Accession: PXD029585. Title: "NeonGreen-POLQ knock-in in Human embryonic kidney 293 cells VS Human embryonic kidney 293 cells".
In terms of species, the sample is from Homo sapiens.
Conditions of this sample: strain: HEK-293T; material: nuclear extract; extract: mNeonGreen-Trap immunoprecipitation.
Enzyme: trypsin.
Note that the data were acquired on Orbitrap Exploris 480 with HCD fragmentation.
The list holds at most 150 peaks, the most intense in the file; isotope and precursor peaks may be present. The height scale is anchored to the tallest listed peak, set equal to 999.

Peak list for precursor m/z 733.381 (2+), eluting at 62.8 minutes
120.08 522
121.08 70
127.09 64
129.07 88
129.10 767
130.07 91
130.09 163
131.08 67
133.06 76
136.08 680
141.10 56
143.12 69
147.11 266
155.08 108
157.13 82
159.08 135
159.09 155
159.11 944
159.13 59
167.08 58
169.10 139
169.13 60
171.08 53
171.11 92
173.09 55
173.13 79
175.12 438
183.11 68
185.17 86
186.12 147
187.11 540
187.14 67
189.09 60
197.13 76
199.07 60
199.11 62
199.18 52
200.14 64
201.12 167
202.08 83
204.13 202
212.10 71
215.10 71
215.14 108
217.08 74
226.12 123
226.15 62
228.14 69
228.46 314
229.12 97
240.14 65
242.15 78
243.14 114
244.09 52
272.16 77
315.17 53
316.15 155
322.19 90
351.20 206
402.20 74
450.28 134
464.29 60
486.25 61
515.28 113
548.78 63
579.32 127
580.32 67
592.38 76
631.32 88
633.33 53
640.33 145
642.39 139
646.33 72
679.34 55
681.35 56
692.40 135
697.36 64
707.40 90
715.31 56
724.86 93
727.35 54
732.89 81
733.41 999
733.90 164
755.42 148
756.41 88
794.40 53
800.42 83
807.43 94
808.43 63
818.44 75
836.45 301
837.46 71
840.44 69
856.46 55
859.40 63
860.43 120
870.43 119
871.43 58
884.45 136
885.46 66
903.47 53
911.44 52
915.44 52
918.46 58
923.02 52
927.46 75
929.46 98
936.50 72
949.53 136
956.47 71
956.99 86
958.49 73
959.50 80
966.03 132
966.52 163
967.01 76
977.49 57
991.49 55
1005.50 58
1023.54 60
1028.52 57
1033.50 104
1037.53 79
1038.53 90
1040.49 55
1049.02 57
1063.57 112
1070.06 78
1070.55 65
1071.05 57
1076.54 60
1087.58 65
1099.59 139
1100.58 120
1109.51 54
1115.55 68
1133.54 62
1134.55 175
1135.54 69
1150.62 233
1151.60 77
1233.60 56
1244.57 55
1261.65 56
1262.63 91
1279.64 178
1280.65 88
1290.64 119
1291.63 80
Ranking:
#1 SVESNIEDKIFGK: 99%
Molecular formula: C64H104N16O23 | Theoretical neutral mass: 1464.7460 Da | Intensity explained: 34% | Bond coverage: 11 of 12 | Source protein: Breast cancer type 1 susceptibility protein (BRCA1, P38398) | Order taken from the database: S1-V2
Fragment matches: 159.11 -> a2, 129.10 -> y1-H2O, 187.11 -> b2, 120.08 -> imm F, 836.45 -> y7, 147.11 -> y1, 1150.62 -> y10, 351.20 -> y3, 204.13 -> y2, 1279.64 -> y11, 130.09 -> y1-NH3, 316.15 -> b3, 186.12 -> y2-H2O, 640.33 -> y11^2+, 169.10 -> b2-H2O, 949.53 -> y8, 1063.57 -> y9, 724.86 -> p-NH3^2+, 1262.63 -> b11, 707.40 -> y6, 1280.65 -> y11 M+1, 631.32 -> y11-H2O^2+, 592.38 -> y5, 818.44 -> y7-H2O, 837.46 -> y7 M+1, 121.08 -> imm F M+1, 1115.55 -> b10, 464.29 -> y4, 1261.65 -> y11-H2O, 681.35 -> y12-NH3^2+, 315.17 -> SNI internal